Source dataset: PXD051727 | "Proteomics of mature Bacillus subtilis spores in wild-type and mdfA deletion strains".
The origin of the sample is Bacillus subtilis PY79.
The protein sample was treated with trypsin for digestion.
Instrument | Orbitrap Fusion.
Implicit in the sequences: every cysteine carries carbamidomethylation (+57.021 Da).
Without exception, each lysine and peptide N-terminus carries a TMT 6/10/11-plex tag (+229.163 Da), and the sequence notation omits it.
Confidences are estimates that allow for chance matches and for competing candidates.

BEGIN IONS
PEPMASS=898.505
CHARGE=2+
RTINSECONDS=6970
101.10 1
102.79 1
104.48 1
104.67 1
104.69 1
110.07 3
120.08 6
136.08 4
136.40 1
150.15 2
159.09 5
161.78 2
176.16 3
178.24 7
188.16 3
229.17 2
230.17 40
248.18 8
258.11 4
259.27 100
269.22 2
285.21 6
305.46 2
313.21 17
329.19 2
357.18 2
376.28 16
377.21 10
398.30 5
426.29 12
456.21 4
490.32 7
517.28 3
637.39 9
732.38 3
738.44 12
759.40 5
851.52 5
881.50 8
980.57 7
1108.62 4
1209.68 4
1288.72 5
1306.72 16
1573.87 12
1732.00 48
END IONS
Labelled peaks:
ion	m/z
y(1)	376.28
y(2)	490.32
y(3)	637.39
y(4)	738.44
y(5)	851.52
y(6)	980.57
y(7)	1108.62
y(8)	1209.68
y(9)	1306.72
b(1)	377.21
y(9)-H2O	1288.72
b(2)-CH4SO	426.29
b(6)-CH4SO	881.50
internal-PTQE	456.21
F immonium	120.08
intact tag	230.17
Candidate: M(+15.99)LPTQEITFNK 0.99
Modifications: oxidation on M1 | Formula: C75[13C]8H136N16[15N]2O23S | Calculated monoisotopic mass: 1794.9956 Da | Intensity explained: 39% | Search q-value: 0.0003 | Order taken from the database: none